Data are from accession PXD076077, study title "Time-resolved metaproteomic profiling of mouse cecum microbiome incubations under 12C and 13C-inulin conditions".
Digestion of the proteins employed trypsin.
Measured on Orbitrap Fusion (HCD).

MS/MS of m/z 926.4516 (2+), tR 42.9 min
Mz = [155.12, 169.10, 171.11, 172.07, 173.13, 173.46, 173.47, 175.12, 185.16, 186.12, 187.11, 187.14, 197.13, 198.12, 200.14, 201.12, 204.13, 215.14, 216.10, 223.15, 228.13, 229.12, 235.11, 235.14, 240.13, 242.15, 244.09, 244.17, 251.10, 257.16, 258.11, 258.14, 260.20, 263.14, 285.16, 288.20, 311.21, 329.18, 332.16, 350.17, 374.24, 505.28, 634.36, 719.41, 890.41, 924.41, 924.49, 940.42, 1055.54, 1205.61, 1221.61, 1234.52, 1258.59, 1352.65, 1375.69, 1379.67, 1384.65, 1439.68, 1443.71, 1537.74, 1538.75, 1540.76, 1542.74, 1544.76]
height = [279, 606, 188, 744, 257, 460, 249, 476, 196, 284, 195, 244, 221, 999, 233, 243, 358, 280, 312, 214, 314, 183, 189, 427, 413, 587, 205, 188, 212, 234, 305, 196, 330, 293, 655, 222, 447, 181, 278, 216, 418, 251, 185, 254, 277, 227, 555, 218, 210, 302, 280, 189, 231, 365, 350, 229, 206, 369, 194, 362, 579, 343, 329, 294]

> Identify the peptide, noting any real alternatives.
{"GNLQSM[Oxidation]GSQDVTLMNIK": "probable, 95%"}

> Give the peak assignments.
172.07 [b2]; 257.16 [a3]; 260.20 [y2]; 285.16 [b3]; 329.18 [int(LQS)]; 374.24 [y3]; 505.28 [y4]; 719.41 [y6]; 1205.61 [y11]; 1352.65 [y12]; 1375.69 [y13-CH4SO]; 1439.68 [y13]

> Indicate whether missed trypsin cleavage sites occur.
None.

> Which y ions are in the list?
y2, y3, y4, y6, y11, y12 and y13.